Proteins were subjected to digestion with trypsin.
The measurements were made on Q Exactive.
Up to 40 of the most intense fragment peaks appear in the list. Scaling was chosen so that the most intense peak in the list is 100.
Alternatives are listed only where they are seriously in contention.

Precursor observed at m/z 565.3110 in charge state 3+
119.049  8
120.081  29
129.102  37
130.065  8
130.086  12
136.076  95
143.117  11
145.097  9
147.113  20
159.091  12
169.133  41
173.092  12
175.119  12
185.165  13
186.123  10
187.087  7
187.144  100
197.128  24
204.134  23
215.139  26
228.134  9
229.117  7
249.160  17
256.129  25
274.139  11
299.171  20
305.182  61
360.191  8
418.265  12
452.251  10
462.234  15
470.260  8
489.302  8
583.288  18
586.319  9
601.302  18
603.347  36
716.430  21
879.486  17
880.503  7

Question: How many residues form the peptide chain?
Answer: Its length is 16 residues.

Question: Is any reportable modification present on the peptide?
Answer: Negative.

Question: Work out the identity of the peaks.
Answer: y1 +K 147.113; y2 +G 204.134; y3 +T 305.182; y4 +I 418.265; y5 +A 489.302; y6 +N 603.347; y7 +L 716.430; y8 +Y 879.486; b2 +TL 215.139; y1-H2O 129.102; y1-NH3 130.086; y2-H2O 186.123; y6-NH3 586.319; b2-H2O 197.128; b5-H2O 470.260; b6-H2O 601.302; a2 187.144; internal-TA-CO 145.097; internal-TA 173.092; internal-LN 228.134; internal-TAT-H2O 256.129; internal-TAT 274.139; internal-LNA 299.171; internal-PVY 360.191; internal-YLNA 462.234; Y immonium 136.076

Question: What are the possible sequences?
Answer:
#1 TLTATMPVYLNAITGK, probability 99%

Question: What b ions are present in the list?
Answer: b2.

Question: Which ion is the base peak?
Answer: The peak at m/z 187.144 belongs to a2, i.e. the first 2 residues (TL), charge 1+, minus CO.